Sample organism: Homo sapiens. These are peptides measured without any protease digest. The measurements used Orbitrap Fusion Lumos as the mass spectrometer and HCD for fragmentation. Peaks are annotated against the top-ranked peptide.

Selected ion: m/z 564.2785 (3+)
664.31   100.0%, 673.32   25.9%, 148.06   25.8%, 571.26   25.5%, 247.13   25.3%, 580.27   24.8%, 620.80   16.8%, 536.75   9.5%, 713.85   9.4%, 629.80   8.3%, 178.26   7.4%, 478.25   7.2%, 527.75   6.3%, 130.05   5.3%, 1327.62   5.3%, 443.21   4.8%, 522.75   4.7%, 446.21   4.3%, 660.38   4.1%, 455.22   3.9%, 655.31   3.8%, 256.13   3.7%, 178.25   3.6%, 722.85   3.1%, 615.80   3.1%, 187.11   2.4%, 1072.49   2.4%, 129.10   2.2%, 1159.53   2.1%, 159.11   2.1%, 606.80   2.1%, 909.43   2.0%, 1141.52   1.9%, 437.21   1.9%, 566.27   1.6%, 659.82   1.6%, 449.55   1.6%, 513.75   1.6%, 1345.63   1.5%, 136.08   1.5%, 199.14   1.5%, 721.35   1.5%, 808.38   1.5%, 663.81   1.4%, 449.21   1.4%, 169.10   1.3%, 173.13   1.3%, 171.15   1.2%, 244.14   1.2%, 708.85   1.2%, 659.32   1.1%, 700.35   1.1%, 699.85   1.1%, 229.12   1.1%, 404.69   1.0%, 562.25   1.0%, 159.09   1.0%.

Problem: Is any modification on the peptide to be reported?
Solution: None.

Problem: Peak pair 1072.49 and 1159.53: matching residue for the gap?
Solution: A difference of 87.04 is observed; it matches serine (S), residue mass 87.03.

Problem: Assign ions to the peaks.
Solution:
m/z 148.06: y_1
m/z 247.13: y_2
m/z 244.14: b_2
m/z 478.25: b_4
m/z 721.35: b_6
m/z 808.38: b_7
m/z 404.69: b_7²⁺
m/z 909.43: b_8
m/z 455.22: b_8²⁺
m/z 1072.49: b_9
m/z 536.75: b_9²⁺
m/z 1159.53: b_10
m/z 580.27: b_10²⁺
m/z 629.80: b_11²⁺
m/z 1345.63: b_12
m/z 673.32: b_12²⁺
m/z 722.85: b_13²⁺
m/z 130.05: y_1-H2O
m/z 229.12: y_2-H2O
m/z 446.21: b_8-H2O²⁺
m/z 527.75: b_9-H2O²⁺
m/z 1141.52: b_10-H2O
m/z 571.26: b_10-H2O²⁺
m/z 620.80: b_11-H2O²⁺
m/z 1327.62: b_12-H2O
m/z 664.31: b_12-H2O²⁺
m/z 713.85: b_13-H2O²⁺
m/z 159.11: internal SV-CO
m/z 169.10: internal SV-H2O
m/z 171.15: internal VV-CO
m/z 187.11: internal SV
m/z 199.14: internal VV
m/z 136.08: immonium Y
m/z 159.09: immonium W

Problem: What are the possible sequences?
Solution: RSPHWGSTYSVSVVE [0.99]

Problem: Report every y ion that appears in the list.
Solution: y1 and y2.

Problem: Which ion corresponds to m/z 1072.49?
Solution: You are looking at b_9 at m/z 1072.49, which corresponds to the first 9 residues (RSPHWGSTY), charge 1+.

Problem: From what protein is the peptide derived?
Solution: Prostaglandin-H2 D-isomerase (PTGDS, P41222), residues 108 to 122.

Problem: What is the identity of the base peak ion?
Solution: m/z 664.31 represents b_12-H2O²⁺, namely the first 12 residues (RSPHWGSTYSVS), charge 2+ after loss of water.